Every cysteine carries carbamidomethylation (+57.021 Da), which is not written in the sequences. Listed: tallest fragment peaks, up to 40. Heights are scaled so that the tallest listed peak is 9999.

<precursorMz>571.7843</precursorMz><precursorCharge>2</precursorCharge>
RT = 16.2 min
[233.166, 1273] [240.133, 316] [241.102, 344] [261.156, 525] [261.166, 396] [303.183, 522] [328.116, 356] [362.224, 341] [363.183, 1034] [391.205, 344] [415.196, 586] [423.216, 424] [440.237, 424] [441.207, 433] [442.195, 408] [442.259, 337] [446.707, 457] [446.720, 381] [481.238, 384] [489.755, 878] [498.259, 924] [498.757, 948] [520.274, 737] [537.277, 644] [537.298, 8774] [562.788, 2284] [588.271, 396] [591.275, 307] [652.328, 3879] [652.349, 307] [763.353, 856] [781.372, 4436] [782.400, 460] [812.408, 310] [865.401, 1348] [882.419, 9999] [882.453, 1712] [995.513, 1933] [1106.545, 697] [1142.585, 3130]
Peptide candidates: {"FLTEDPHQR": 0.99}
Modifications: none
Elemental formula: C50H75N15O16
Calculated mass: 1141.5516 Da
Intensity explained: 74%
Neutral mass: 1141.554 Da
What each peak is:
303.183: y2 +QR
537.298: y4 +PH
652.328: y5 +D
781.372: y6 +E
882.419: y7 +T
995.513: y8 +L
498.259: y8++
261.166: b2 +FL
423.216: y3-NH3
520.274: y4-NH3
763.353: y6-H2O
865.401: y7-NH3
588.271: b5-H2O
233.166: a2
562.788: prec-H2O++
363.183: int PHQ
498.757: y8++ 13C

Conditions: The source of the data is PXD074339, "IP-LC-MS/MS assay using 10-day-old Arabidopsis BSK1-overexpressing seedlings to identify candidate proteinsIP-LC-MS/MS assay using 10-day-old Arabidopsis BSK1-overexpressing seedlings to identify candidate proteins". The material is from Arabidopsis thaliana. Conditions of this sample: material: seedlings; time: 10 days; extract: anti-GFP immunoprecipitation. Digestion of the proteins employed trypsin. How were the spectra acquired? On timsTOF Pro, using CID.